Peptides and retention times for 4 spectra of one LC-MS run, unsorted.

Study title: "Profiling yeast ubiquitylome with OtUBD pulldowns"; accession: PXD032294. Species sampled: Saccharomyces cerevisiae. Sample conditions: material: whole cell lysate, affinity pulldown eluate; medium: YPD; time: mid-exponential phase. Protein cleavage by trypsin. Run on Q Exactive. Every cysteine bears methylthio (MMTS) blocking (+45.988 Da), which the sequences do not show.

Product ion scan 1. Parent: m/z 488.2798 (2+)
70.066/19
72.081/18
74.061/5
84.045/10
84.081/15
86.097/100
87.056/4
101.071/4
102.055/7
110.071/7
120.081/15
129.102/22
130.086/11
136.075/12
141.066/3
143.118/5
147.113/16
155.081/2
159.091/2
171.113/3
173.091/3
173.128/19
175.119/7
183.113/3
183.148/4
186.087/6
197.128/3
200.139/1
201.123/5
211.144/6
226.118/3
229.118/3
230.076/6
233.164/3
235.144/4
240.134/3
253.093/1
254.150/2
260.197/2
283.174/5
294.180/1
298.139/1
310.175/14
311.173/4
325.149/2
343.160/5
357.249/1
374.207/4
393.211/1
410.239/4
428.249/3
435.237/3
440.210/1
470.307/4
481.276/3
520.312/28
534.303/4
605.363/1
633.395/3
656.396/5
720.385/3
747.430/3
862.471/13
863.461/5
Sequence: LN(+0.98)NIPIYK, 98%
Peak assignments: 86.097 (L/I immonium), 520.312 (y4), 129.102 (y1-H2O), 70.066 (P immonium), 147.113 (y1), 84.081 (K-NH3 immonium), 310.175 (y2), 862.471 (y7), 136.075 (Y immonium), 130.086 (y1-NH3), 211.144 (internal-IP), 230.076 (internal-N(+0.98)N), 343.160 (b3), 201.123 (a2), 374.207 (internal-PIY), 183.148 (internal-IP-CO), 87.056 (N immonium), 229.118 (b2), 633.395 (y5), 325.149 (b3-H2O), 440.210 (internal-N(+0.98)NIP)
tR = 77.5 min

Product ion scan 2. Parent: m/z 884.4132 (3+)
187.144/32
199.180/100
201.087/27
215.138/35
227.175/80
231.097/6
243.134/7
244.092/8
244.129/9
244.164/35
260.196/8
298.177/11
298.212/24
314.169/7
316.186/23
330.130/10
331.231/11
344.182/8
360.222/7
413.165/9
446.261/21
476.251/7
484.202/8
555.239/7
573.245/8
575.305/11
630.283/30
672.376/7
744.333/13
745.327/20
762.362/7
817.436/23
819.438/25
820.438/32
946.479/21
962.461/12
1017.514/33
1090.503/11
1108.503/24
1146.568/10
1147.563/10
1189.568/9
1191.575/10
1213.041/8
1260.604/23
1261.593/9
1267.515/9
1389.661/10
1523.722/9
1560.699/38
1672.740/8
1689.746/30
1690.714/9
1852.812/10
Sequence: ILAEETAAYEGNENEAEK(+114.03)EDALK, 90%
Peak assignments: 199.180 (a2), 227.175 (b2), 1560.699 (y13), 1017.514 (y8), 1689.746 (y14), 201.087 (internal-AE), 298.212 (b3), 1260.604 (y10), 817.436 (y6), 446.261 (y4), 946.479 (y7), 575.305 (y5), 331.231 (y3), 1147.563 (y9 isotope), 1389.661 (y11), 330.130 (internal-AEE), 1852.812 (y15), 1146.568 (y9), 244.129 (internal-TAA), 260.196 (y2), 1672.740 (y14-NH3), 244.092 (internal-NE), 1213.041 (y21++), 314.169 (internal-LAE), 231.097 (internal-ET)
tR = 81.7 min

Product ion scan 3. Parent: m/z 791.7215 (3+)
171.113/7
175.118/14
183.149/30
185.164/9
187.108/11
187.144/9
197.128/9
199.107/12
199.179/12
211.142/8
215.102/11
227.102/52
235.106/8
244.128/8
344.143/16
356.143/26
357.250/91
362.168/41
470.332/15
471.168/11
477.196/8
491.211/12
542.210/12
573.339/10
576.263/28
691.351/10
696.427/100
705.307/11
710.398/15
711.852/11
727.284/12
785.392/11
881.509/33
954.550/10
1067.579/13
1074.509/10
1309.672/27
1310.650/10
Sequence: VDFVDVEFPEEN(+0.98)AGQPEIPLK, 95%
Peak assignments: 696.427 (y6), 357.250 (y3), 227.102 (internal-PE), 362.168 (b3), 881.509 (y8), 183.149 (internal-IP-CO), 576.263 (b5), 356.143 (internal-PEE), 344.143 (internal-DVE), 470.332 (y4), 1067.579 (y10), 199.107 (internal-PE-CO), 542.210 (internal-PEEN(+0.98)A), 491.211 (internal-DVEF), 471.168 (internal-PEEN(+0.98)), 711.852 (y13++), 187.108 (a2), 785.392 (y14++), 215.102 (b2), 211.142 (internal-IP), 477.196 (internal-DFVD)
tR = 151.3 min

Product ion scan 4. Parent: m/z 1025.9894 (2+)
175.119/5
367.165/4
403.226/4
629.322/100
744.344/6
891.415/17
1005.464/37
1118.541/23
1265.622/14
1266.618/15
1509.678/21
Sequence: VAGGSGLDEFINFDPEVER, 99%
Peak assignments: 629.322 (y5), 1005.464 (y8), 1118.541 (y9), 1509.678 (y12), 891.415 (y7), 1266.618 (y10 isotope), 1265.622 (y10), 744.344 (y6), 175.119 (y1), 403.226 (y3)
tR = 149.2 min